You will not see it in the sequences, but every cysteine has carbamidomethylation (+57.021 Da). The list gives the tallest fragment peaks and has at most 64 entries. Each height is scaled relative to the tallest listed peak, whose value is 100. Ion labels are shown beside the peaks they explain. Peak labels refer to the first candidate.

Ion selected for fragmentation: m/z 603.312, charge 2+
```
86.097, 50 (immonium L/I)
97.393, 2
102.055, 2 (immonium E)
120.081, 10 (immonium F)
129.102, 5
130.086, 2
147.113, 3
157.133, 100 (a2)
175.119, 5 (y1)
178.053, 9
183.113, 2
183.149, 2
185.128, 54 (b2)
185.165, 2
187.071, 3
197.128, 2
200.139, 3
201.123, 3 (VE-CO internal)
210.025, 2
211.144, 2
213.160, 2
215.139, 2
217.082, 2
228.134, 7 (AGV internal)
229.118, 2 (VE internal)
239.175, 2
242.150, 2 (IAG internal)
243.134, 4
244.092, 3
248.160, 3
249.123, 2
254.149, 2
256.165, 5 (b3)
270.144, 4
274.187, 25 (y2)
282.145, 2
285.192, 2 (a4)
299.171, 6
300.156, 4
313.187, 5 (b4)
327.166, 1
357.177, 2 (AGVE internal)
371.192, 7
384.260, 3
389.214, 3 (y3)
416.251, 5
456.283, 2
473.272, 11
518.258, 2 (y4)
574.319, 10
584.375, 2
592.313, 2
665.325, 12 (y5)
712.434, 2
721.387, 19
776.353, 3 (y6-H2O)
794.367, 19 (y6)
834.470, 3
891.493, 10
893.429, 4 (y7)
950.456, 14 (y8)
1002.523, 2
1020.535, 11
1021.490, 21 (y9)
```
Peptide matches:
#1 AIAGVEFEDVR [99%]
Modified residues: none
Theoretical neutral mass: 1204.6088 Da
Cleavages seen: 9 of 10
Peptide ends: one end was not made by the enzyme

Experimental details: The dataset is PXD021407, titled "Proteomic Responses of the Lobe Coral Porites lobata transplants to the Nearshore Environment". The sample comes from Porites lobata. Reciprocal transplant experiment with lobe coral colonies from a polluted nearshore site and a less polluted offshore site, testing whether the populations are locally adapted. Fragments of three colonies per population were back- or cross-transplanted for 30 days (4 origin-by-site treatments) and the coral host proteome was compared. Proteolysis: trypsin. Recorded with HCD fragmentation (instrument: Q Exactive).